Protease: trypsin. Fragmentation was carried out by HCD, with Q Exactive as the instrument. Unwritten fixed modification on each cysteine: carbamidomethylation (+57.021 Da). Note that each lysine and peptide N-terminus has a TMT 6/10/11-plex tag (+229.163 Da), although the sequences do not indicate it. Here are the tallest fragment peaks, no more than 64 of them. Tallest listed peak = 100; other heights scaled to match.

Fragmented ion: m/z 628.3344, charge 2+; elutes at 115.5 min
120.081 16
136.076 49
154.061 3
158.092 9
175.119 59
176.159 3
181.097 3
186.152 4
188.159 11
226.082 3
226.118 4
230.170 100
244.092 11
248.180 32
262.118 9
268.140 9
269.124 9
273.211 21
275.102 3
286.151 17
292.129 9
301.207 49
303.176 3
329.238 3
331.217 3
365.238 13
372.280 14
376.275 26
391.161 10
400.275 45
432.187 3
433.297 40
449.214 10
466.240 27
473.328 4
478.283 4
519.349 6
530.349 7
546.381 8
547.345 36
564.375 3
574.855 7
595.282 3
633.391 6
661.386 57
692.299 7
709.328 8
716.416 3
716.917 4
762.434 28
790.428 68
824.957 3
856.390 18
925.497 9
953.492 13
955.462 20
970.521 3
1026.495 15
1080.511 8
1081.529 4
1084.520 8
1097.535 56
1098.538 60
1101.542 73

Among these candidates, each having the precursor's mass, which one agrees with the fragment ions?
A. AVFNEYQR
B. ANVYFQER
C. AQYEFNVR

Option A. Looking at matched b and y ions, we get 13 for A, 3 for B and 3 for C.

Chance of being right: 0.99
Marked peaks:
F immonium 120.081
Y immonium 136.076
y1-NH3 158.092
y1 175.119
int. NE-H2O 226.082
whole tag 230.170
int. NE 244.092
int. FN 262.118
a1 273.211
y2-NH3 286.151
int. YQ 292.129
b1 301.207
y2 303.176
a2 372.280
int. FNE 391.161
b2 400.275
y3-NH3 449.214
y3 466.240
a3 519.349
b3 547.345
y4 595.282
a4 633.391
b4 661.386
y5-NH3 692.299
y5 709.328
a5 762.434
b5 790.428
y6 856.390
a6 925.497
b6 953.492
y7 955.462